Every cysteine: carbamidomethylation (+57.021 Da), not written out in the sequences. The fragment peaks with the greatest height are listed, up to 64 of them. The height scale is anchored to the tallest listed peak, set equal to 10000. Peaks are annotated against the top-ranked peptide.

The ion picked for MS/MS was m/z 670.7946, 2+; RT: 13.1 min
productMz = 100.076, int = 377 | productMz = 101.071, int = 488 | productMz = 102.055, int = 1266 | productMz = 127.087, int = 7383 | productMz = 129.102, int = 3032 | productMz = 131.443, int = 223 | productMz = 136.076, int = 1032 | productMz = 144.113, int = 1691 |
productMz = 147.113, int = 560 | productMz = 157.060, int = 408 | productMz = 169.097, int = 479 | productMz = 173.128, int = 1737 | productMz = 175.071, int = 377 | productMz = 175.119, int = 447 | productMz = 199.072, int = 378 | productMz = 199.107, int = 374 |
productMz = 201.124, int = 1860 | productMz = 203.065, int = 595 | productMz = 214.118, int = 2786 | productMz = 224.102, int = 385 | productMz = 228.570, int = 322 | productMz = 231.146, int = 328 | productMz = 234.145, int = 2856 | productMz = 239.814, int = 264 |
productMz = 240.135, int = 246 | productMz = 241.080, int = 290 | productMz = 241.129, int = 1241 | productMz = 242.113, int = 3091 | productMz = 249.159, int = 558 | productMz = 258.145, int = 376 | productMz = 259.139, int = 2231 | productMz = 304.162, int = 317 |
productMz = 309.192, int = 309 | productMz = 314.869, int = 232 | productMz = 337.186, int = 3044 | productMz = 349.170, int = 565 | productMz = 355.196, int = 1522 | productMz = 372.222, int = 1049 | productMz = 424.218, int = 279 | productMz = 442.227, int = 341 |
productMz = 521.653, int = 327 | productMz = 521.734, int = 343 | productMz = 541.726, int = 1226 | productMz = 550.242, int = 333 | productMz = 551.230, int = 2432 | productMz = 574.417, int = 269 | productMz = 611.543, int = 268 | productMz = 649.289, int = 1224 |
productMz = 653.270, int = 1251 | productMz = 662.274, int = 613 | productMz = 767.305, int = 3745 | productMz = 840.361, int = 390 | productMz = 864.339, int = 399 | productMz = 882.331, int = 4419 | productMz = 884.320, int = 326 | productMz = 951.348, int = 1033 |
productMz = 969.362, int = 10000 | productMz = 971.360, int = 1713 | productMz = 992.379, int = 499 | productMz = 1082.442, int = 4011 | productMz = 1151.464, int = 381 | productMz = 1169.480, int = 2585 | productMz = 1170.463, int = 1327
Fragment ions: immonium E (102.06), y1-H2O (129.10), a1 (144.11), y1 (147.11), int(SL-CO) (173.13), int(SD-CO) (175.07), int(SL) (201.12), int(SD) (203.07), a2 (231.15), y2 (234.15), b2-H2O (241.13), b2-NH3 (242.11), b2 (259.14), y3 (349.17), b3-NH3 (355.20), b3 (372.22), b4-NH3 (442.23), y10^2 (541.73), y5 (551.23), prec-NH3^2 (662.27), y7 (767.31), y8 (882.33), y9-H2O (951.35), y9 (969.36), y10 (1082.44), y11-H2O (1151.46), y11 (1169.48)
ID: [Carbamyl]-KSLSDSESDDSK (65%); alternatively K[Carbamyl]SLSDSESDDSK (30%)
Same sequence; the site is what is uncertain.
Species: Homo sapiens

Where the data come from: Sampled organism(s): Homo sapiens. The sample: strain: LoVo. Enzyme: trypsin. How were the ions fragmented? By HCD.